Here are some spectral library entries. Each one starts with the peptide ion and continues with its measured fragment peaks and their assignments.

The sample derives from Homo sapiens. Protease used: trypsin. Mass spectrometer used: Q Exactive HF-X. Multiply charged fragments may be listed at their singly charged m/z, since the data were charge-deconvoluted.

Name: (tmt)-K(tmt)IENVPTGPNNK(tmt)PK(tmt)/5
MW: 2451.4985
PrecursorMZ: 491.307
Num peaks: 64
110.072 99
120.081 40
136.076 51
171.113 35
173.129 34
173.150 37
175.120 65
181.098 34
187.072 40
212.104 47 int. PN
230.171 657 tag ion
238.119 43
248.181 35
313.246 56
330.271 35
376.277 306 y1
386.262 33
455.283 57
465.315 35
471.802 41
473.330 351 y2
487.309 41
498.324 42
504.336 99
511.284 36
526.320 63
544.331 41
575.373 151
587.430 38 b1
594.381 47
652.425 34
672.519 37 a2
683.406 45 int. PNNK(tmt)
693.415 34
700.514 72 b2
753.474 33
801.561 69 a3
825.509 115
828.516 56
829.556 310 b3
915.605 264 a4
932.631 59
943.599 999 b4
1014.674 454 a5
1042.669 527 b5
1058.675 134 y5
1069.642 72
1139.720 32 b6
1155.727 137 y6
1160.710 38
1212.750 136 y7
1222.760 41 b7-H2O
1240.770 39 b7
1251.785 69
1279.780 39 b8-H2O
1297.793 40 b8
1313.797 65 y8
1323.782 46
1407.865 32
1410.852 37 y9
1654.032 75
1808.140 31
1961.136 88
1962.256 167
Certainty: 0.99

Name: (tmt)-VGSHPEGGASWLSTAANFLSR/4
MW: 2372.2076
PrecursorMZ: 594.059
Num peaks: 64
102.055 21 E immonium
110.072 45 H immonium
120.081 53 F immonium
136.076 24
158.093 29 y1-NH3
159.092 124 W immonium
171.077 16
175.119 109 y1
186.088 18 int. GGA
227.103 18
230.171 235 tag ion
262.152 30 y2
265.083 22
271.177 17
288.204 101
349.245 20
375.236 21 y3
376.277 155
377.239 111
447.314 24
462.329 27
473.293 31 b3
487.309 17
490.324 186
522.305 19 y4
530.331 45
574.341 20
582.357 50 a4
603.409 56
610.353 128 b4
636.348 38 y5
659.374 29
671.394 39
682.374 30
707.385 63 y6
718.436 132
753.410 18
755.480 22
760.422 63
778.423 39 y7
832.479 41
836.448 56 b6
873.506 22
879.472 23 y8
893.471 26 b7
930.482 23
950.492 92 b8
966.503 44 y9
993.535 31 a9
1021.529 115 b9
1080.566 27 a10
1090.551 186 b10-H2O
1108.562 109 b10
1187.759 999
1230.766 47
1232.641 29
1266.645 40
1276.633 20 b11-H2O
1341.793 32
1359.808 63
1428.830 17
1446.840 87
1456.826 19
1543.894 102
Certainty: 0.99

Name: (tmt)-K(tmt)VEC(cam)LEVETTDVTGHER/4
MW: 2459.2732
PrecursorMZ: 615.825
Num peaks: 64
102.055 83 E immonium
110.072 77 H immonium
120.081 29
136.076 24
154.087 35
162.092 22
175.119 108 y1
180.102 24
185.093 36
187.108 25
195.088 30 int. GH
201.124 24 int. VT
206.118 36
213.087 23
221.115 24 y3(2+)
229.119 21 int. VE
230.171 101 tag ion
232.134 46
239.140 28
258.150 23
265.155 56
276.160 56
291.171 58
296.136 21 int. TGH
299.176 20
304.162 27 y2
317.187 113
343.202 45
361.213 49
376.277 33
393.241 46
402.240 31
428.255 55
441.221 30 y3
446.266 94
477.325 32
498.243 117 y4
513.308 86
531.316 126
587.429 25 b1
598.362 78
599.291 259 y5
686.498 26 b2
688.421 23
698.360 105 y6
813.387 104 y7
815.541 108 b3
884.562 34
914.435 59 y8
947.577 95 a4
975.572 298 b4
1015.482 46 y9
1059.659 71
1088.657 270 b5
1189.705 180 a6
1217.700 999 b6
1271.769 19
1288.774 39 a7
1316.769 276 b7
1417.820 29 a8
1445.811 189 b8
1528.850 51 b9-H2O
1762.935 35 b11
1846.095 159
Certainty: 0.99

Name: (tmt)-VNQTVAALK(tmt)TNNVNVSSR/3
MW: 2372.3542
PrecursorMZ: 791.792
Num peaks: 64
110.071 48
112.087 21 R-NH3 immonium
136.076 22
155.126 18
156.124 21
158.093 29 y1-NH3
173.150 36
175.119 143 y1
176.160 21
186.153 26
188.160 27
214.119 20 int. NV
230.171 531 tag ion
243.109 32 int. NQ
245.125 19 y2-NH3
248.181 18
262.152 22 y2
301.245 113 a1
326.147 20
329.240 129 b1
332.157 23 y3-NH3
349.184 48 y3
376.276 29
443.283 53 b2
448.253 19 y4
543.347 26 a3
562.296 36 y5
571.342 45 b3
644.394 19 a4
654.379 45 b4-H2O
672.390 90 b4
753.447 38 b5-H2O
771.459 77 b5
775.408 37 y7
842.497 86 b6
889.450 39 y8
913.534 67 b7
990.499 36 y9
991.502 43 y9 M+1
1026.619 26 b8
1347.757 75 y10
1383.877 85 b9
1460.840 53 y11
1484.922 35 b10
1531.880 58 y12
1599.964 38
1602.916 86 y13
1701.987 39 y14
1713.010 72 b12
1803.033 38 y15
1812.081 24 b13
1889.007 20
1926.124 71 b14
1931.095 26 y16
2026.194 17
2045.136 100 y17
2145.206 51
2172.221 26
2200.227 148
2216.242 157
2218.250 333
2329.345 59
2356.349 158
2374.369 999
Certainty: 0.99